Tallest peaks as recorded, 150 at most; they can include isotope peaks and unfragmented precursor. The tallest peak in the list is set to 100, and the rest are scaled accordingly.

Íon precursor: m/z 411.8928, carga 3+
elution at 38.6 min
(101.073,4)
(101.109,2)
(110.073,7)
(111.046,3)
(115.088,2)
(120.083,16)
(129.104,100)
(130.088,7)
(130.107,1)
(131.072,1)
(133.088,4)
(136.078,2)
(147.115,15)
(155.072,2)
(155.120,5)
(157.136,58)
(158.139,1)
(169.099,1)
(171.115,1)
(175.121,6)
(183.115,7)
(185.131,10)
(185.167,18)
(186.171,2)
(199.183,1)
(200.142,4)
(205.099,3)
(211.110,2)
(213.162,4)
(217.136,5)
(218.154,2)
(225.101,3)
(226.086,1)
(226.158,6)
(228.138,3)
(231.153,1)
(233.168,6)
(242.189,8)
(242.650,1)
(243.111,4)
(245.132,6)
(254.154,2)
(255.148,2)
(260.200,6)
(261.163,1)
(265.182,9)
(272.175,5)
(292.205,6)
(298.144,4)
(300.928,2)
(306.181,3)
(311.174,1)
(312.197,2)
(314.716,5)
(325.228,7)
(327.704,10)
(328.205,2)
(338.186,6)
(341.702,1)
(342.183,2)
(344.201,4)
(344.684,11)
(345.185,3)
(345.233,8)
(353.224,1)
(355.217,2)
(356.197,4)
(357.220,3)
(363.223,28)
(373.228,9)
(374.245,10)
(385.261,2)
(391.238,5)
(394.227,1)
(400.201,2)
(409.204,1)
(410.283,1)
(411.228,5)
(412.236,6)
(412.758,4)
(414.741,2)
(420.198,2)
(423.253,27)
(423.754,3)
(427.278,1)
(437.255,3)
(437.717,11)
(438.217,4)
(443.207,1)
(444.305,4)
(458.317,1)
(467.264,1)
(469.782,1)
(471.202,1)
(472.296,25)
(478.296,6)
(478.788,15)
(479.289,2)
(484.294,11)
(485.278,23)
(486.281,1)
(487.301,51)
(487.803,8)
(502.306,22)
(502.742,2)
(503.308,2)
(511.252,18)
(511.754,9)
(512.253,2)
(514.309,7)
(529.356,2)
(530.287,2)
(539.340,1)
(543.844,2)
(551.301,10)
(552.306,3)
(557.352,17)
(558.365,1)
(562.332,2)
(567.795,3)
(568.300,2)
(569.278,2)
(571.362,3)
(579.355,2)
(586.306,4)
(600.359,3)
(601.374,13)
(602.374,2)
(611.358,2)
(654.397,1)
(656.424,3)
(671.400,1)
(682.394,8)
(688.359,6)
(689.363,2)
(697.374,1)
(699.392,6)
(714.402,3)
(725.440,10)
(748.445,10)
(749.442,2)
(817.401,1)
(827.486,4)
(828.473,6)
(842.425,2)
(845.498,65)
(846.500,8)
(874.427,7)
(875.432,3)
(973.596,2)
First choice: VLFGEHNVYR 90%
Modifications: none
Elemental formula: C57H84N16O15
Calculated monoisotopic mass: 1232.6302 Da
Error: +21.3 ppm
Measured neutral mass: 1232.657 Da
Order not shown by the fragments: none
Fragment assignments:
* 185.167 = a2
* 511.252 = y8++
* 120.083 = F immonium
* 437.717 = y7++
* 344.684 = y5++
* 551.301 = y4
* 511.754 = y8++ M+1
* 110.073 = H immonium
* 874.427 = y7
* 175.121 = y1
* 688.359 = y5
* 338.186 = y2
* 213.162 = b2
* 438.217 = y7++ M+1
* 345.185 = y5++ M+1
* 437.255 = y3
* 875.432 = y7 M+1
* 552.306 = y4 M+1
* 567.795 = y9++
* 400.201 = y6-H2O++
* 136.078 = Y immonium
* 342.183 = b6++
* 689.363 = y5 M+1
* 502.742 = y8-NH3++
* 186.171 = a2 M+1
* 512.253 = y8++ M+2
* 568.300 = y9++ M+1
* 817.401 = y6
* 409.204 = y6++

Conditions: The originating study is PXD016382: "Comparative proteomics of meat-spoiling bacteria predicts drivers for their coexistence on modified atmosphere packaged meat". Sample conditions: material: bacterial cells; medium: meat simulation medium; time: exponential growth phase. The digesting enzyme was trypsin. Spectra from Q Exactive HF-X, fragmentation method HCD.